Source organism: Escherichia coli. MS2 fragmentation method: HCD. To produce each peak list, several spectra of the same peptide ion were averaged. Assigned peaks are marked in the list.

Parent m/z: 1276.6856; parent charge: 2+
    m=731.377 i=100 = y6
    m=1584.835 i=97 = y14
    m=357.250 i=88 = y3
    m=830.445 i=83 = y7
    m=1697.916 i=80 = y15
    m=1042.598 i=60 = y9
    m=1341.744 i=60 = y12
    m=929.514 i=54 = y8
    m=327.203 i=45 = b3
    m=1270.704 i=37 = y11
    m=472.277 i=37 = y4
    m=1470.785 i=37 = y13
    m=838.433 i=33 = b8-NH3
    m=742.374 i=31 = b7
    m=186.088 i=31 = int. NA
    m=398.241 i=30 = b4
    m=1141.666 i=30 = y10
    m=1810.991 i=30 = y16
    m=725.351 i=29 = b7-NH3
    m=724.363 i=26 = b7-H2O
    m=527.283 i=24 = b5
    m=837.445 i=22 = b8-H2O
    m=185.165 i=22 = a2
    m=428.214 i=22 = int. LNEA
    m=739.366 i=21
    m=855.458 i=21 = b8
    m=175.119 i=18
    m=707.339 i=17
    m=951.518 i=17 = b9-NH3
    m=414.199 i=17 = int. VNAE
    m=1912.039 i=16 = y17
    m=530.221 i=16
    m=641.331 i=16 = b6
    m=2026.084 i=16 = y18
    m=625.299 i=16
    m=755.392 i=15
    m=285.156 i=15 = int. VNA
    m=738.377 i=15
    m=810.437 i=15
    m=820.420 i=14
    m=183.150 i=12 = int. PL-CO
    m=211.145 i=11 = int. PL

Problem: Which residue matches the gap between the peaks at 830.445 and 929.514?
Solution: Observed difference: 99.069. Matching residue: valine (V). Residue mass: 99.068.

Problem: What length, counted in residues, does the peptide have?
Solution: Number of residues: 23.

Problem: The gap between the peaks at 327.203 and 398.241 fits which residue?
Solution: Taking the difference yields 71.038, in agreement with alanine (A), residue mass 71.037.

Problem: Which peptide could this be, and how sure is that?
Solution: IVNAENTLLNEAEVLVVC(cam)VDPLK
Confidence: 99%